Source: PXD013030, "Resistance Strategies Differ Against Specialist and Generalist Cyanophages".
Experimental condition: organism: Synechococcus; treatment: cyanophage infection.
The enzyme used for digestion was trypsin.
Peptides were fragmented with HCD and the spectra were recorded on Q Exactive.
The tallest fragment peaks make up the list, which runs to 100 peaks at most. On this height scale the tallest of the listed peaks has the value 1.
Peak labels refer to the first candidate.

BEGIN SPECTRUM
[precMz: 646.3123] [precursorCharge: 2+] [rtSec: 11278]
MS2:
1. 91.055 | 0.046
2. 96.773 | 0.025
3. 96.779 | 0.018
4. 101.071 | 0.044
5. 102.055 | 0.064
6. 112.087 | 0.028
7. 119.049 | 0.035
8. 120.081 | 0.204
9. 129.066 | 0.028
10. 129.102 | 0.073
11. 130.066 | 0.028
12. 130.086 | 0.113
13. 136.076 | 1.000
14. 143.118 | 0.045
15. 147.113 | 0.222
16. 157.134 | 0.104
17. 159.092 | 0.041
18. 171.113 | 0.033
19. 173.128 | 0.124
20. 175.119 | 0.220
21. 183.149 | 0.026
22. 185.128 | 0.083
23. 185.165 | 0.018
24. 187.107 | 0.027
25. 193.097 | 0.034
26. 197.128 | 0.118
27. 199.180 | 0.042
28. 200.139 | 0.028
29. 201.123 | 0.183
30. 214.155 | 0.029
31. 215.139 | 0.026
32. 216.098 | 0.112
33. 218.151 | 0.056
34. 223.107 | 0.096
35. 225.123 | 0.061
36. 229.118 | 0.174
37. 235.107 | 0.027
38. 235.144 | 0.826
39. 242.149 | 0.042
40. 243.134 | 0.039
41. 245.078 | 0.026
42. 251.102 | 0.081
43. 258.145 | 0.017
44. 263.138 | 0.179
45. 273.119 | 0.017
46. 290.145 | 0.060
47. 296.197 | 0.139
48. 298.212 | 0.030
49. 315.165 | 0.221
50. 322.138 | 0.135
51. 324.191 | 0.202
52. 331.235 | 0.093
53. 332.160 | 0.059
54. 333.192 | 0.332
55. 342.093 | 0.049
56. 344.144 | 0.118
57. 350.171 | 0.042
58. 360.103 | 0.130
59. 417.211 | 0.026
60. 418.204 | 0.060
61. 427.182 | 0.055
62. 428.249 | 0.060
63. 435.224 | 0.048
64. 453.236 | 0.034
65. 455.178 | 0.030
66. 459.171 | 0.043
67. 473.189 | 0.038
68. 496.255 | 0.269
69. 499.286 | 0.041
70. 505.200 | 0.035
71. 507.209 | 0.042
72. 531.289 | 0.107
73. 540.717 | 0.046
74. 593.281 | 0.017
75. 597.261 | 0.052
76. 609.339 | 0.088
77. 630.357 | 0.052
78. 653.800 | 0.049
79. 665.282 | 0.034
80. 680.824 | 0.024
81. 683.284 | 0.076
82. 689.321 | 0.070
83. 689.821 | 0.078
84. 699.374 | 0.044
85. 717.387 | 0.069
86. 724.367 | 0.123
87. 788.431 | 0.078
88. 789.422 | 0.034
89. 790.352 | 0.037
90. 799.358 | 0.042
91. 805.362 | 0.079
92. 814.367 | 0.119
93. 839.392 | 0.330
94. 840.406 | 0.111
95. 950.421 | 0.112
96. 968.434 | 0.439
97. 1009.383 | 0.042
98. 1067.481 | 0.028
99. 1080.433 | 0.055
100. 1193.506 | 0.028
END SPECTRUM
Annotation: 101.071 -> imm(Q); 102.055 -> imm(E); 129.102 -> y1-H2O; 130.086 -> y1-NH3; 136.076 -> imm(Y); 147.113 -> y1; 159.092 -> imm(W); 197.128 -> a2; 225.123 -> b2; 296.197 -> a3; 324.191 -> b3; 333.192 -> y2; 342.093 -> internal EDD-H2O; 344.144 -> internal VED; 360.103 -> internal EDD; 435.224 -> b4-H2O; 453.236 -> b4; 459.171 -> internal VEDD; 473.189 -> internal EDDI; 496.255 -> y3; 507.209 -> internal DDIY; 609.339 -> y4; 665.282 -> b6-H2O; 683.284 -> b6; 724.367 -> y5; 839.392 -> y6; 950.421 -> y7-H2O; 968.434 -> y7
Best candidate: [Gln->pyro-Glu]-QLVEDDIYWK - almost certain
Modified residues: cyclisation to pyroglutamate on the N-terminus | Chemical formula: C61H86N12O19 | Calculated mass: 1290.6132 Da | Explained intensity: 45% | Backbone bonds with an ion: 8 of 9 | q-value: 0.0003 | Observed mass: 1290.610 Da | Order taken from the database: Q1-L2